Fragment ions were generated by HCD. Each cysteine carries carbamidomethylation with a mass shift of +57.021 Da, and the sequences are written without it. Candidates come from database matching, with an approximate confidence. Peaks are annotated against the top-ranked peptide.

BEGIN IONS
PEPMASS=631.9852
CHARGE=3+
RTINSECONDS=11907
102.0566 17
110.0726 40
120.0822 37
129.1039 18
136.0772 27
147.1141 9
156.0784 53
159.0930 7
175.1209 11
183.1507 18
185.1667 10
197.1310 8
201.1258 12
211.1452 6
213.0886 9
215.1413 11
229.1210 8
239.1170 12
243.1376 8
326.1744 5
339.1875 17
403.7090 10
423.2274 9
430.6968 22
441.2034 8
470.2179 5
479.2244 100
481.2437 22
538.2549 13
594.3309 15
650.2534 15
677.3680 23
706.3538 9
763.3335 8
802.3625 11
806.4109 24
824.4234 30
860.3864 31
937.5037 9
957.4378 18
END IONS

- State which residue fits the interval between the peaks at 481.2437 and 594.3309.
  They sit 113.0872 apart, and that matches leucine or isoleucine (L/I) (residue mass 113.0841).

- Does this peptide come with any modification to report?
  Nope.

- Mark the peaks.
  {"156.0784": "y(1) +H", "650.2534": "y(5)", "763.3335": "y(6) +L", "860.3864": "y(7) +P", "430.6968": "y(7) 2+", "957.4378": "y(8) +P", "479.2244": "y(8) 2+", "239.1170": "b(2) +HT", "481.2437": "b(4) +EI", "594.3309": "b(5) +L", "824.4234": "b(7) +TE", "937.5037": "b(8) +L", "470.2179": "y(8)-H2O 2+", "677.3680": "b(6)-H2O", "339.1875": "b(6)-H2O 2+", "806.4109": "b(7)-H2O", "403.7090": "b(7)-H2O 2+", "183.1507": "internal LP-CO", "197.1310": "internal LT-H2O", "201.1258": "internal LD-CO", "211.1452": "internal LP", "215.1413": "internal LT", "229.1210": "internal LD", "243.1376": "internal EI", "326.1744": "internal PLD", "423.2274": "internal PPLD", "441.2034": "internal PLDD", "538.2549": "internal PPLDD", "102.0566": "imm(E)", "110.0726": "imm(H)", "136.0772": "imm(Y)"}

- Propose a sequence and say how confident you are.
  HTEILTELPPLDDYTH (confident, 99%)